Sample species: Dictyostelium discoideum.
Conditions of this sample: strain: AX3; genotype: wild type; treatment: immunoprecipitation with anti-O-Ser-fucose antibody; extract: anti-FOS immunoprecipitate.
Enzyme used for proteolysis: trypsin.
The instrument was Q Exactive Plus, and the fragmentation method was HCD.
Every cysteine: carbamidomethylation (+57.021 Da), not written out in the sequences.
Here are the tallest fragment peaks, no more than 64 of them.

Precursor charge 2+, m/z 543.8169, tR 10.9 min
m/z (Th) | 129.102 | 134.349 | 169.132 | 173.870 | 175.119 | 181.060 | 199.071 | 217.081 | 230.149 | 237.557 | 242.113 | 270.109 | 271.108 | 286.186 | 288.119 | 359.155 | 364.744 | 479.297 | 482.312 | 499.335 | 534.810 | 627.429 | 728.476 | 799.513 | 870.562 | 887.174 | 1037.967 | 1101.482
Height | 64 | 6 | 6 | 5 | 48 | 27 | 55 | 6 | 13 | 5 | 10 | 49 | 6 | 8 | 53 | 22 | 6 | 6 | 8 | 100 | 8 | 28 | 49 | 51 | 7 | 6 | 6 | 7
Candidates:
1. [Acetyl]-SSAATKPVKR: 99%
Mods: acetylation on the N-terminus | Formula: C46H83N15O15 | Calculated monoisotopic mass: 1085.6193 Da | Precursor mass error: -0.1 ppm | Matched intensity: 77% | Protein: Large ribosomal subunit protein eL36 (rpl36, Q55AQ9) | Position in protein: 2-11 | Taxon: Dictyostelium discoideum
Interpreted peaks:
| m/z | ion |
|---|---|
| 499.335 | y4+ |
| 199.071 | b2-H2O+ |
| 288.119 | b3+ |
| 799.513 | y7+ |
| 270.109 | b3-H2O+ |
| 728.476 | y6+ |
| 175.119 | y1+ |
| 627.429 | y5+ |
| 359.155 | b4+ |
| 230.149 | int(TK) |
| 286.186 | y2-NH3+ |
| 534.810 | precursor-H2O++ |
| 482.312 | y4-NH3+ |
| 479.297 | y9++ |
| 217.081 | b2+ |
| 364.744 | y6++ |